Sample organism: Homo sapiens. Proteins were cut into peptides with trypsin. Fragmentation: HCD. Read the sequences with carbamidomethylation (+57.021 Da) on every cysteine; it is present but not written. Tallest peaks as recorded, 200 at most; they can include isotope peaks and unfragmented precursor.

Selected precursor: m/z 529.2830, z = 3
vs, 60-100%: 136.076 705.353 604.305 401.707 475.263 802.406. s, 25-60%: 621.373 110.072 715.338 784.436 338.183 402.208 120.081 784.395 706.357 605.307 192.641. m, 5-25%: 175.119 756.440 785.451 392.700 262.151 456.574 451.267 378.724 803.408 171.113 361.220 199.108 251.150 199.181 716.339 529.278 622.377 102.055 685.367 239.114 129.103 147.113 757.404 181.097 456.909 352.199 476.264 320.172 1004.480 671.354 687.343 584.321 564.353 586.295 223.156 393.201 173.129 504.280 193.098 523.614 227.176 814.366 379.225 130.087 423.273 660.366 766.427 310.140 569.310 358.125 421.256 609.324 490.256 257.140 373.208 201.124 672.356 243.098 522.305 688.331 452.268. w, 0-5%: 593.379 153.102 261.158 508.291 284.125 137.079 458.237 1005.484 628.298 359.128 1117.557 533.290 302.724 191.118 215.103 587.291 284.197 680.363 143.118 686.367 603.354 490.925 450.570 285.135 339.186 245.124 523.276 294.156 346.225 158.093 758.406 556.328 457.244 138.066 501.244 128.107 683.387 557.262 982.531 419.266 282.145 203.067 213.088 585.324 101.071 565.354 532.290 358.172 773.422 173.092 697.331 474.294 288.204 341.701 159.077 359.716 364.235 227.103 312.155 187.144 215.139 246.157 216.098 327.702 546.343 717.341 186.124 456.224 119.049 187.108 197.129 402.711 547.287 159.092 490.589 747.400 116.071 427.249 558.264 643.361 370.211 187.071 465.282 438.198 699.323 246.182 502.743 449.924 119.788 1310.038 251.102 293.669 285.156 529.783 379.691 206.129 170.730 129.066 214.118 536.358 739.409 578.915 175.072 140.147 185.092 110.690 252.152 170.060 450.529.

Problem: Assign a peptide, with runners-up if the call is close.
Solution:
- VTHLLGYPTQ(deam)NVSR	0.99

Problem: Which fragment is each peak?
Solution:
Imm-H: 110.072
Imm-Y: 136.076
Imm-Y 13C: 137.079
int. LG-28: 143.118
y1-17: 158.093
int. LG: 171.113
a2: 173.129
y1: 175.119
int. PT-18: 181.097
int. NV-28: 186.124
int. VS: 187.108
int. PT: 199.108
int. LL-28: 199.181
b2: 201.124
int. NV: 214.118
int. HL-28: 223.156
int. LL: 227.176
int. TH: 239.114
y2-17: 245.124
int. HL: 251.150
int. HL 13C: 252.152
y2: 262.151
int. LLG: 284.197
b3-18: 320.172
b3: 338.183
b3 13C: 339.186
int. THL: 352.199
y3: 361.220
int. HLL: 364.235
y7-18^2: 392.700
y7-18^2 13C: 393.201
y7^2: 401.707
y7^2 13C: 402.208
y7^2 13C2: 402.711
int. HLLG: 421.256
a4: 423.273
b4: 451.267
b4 13C: 452.268
y4-17: 458.237
int. THLL: 465.282
y4: 475.263
y4 13C: 476.264
y9-18^2: 502.743
p-18^3: 523.276
a5: 536.358
b5-18: 546.343
b10-18^2: 547.287
b5: 564.353
b5 13C: 565.354
y5-18: 586.295
a6: 593.379
y5: 604.305
y5 13C: 605.307
b6: 621.373
b6 13C: 622.377
int. PTQ(deam)NVS: 628.298
y6-18: 687.343
y6-17: 688.331
y6: 705.353
y6 13C: 706.357
a7: 756.440
b7-18: 766.427
y7-18: 784.395
b7: 784.436
y7: 802.406
y7 13C: 803.408
b9: 982.531
y9-18: 1004.480
y9-18 13C: 1005.484
y10-18: 1117.557

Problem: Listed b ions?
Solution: b2, b3, b4, b5, b6, b7 and b9.

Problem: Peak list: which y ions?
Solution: y1, y2, y3, y4, y5, y6 and y7.